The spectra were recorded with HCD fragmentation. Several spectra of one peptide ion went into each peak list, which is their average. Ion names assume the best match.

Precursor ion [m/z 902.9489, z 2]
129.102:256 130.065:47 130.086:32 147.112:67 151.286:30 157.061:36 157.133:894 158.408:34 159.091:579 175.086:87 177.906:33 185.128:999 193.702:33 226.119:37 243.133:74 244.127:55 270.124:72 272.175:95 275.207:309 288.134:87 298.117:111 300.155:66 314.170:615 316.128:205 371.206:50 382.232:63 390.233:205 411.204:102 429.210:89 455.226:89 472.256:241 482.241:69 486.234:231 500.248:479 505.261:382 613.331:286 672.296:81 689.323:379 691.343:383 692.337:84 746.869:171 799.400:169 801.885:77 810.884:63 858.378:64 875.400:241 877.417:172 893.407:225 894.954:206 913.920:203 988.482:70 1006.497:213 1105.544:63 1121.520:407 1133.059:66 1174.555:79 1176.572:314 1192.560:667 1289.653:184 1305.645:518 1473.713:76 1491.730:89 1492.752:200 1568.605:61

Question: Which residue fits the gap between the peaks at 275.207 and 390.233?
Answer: Peak-to-peak difference 115.026; matches aspartate (D), residue mass 115.027.

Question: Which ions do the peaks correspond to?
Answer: y1 147.112; y2 275.207; y3 390.233; y4 505.261; y5 691.343; y6 893.407; y7 1006.497; y8 1121.520; y9 1192.560; y10 1305.645; y11 1491.730; y12++ 810.884; b2 185.128; b3 314.170; b4 500.248; b5 613.331; b7 799.400; y1-H2O 129.102; y1-NH3 130.086; y6-H2O 875.400; y7-H2O 988.482; y9-H2O 1174.555; y11-H2O 1473.713; y12-H2O++ 801.885; b4-H2O 482.241; a2 157.133; a4 472.256; int LE 243.133; int DK 244.127; int EW-CO 288.134; int EW-H2O 298.117; int LAD 300.155; int EW 316.128; int WLA 371.206; int LEW-H2O 411.204; int LEW 429.210; int WLAD 486.234; W immonium 159.091; y5 13C 692.337

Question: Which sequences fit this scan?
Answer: ALEWLADIW[Oxidation]WDDKK
Match probability: 0.98

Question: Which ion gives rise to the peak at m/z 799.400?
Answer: The m/z 799.400 peak is b7, meaning the first 7 residues (ALEWLAD), charge 1+.

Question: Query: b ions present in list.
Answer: b2, b3, b4, b5 and b7.